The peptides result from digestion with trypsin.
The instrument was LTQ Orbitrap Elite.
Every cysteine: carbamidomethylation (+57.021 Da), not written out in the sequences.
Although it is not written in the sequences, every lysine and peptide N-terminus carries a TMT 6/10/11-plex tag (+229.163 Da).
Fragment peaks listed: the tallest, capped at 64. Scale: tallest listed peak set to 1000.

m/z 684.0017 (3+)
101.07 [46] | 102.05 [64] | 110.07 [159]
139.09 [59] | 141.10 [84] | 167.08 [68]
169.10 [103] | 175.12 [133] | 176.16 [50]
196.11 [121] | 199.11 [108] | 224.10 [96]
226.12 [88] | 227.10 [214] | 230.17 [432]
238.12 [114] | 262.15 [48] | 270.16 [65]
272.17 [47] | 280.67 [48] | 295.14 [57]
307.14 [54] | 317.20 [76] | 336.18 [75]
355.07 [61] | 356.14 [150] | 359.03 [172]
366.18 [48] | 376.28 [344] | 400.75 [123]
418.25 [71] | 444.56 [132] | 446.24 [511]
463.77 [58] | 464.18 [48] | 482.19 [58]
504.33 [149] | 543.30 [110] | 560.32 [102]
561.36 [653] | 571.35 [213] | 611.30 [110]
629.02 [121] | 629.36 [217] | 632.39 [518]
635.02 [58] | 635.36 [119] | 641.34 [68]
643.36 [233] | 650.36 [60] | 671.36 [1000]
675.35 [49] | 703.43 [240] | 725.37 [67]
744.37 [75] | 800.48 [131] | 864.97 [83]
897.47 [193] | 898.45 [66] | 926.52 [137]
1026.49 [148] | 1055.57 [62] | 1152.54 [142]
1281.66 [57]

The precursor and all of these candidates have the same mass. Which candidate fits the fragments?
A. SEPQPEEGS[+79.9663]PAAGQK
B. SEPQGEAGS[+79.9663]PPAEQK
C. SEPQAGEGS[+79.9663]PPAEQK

SEPQPEEGS[+79.9663]PAAGQK, labeled A. Matched b and y ions: 12 for A, 6 for B and 6 for C.

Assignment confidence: 99%
Fragment matches: 101.07 is imm(Q); 102.05 is imm(E); 141.10 is int(PA-CO); 169.10 is int(PA); 199.11 is int(EP-CO); 226.12 is int(PQ); 227.10 is int(EP); 230.17 is intact tag; 317.20 is b1; 356.14 is int(PEE); 376.28 is y1; 400.75 is y6++; 418.25 is a2; 446.24 is b2; 463.77 is y8-H3PO4++; 504.33 is y2; 543.30 is b3; 561.36 is y3; 632.39 is y4; 641.34 is y11-H3PO4++; 643.36 is a4; 671.36 is b4; 703.43 is y5; 800.48 is y6; 926.52 is y8-H3PO4; 1026.49 is b7; 1055.57 is y9-H3PO4; 1152.54 is b9-H3PO4; 1281.66 is y11-H3PO4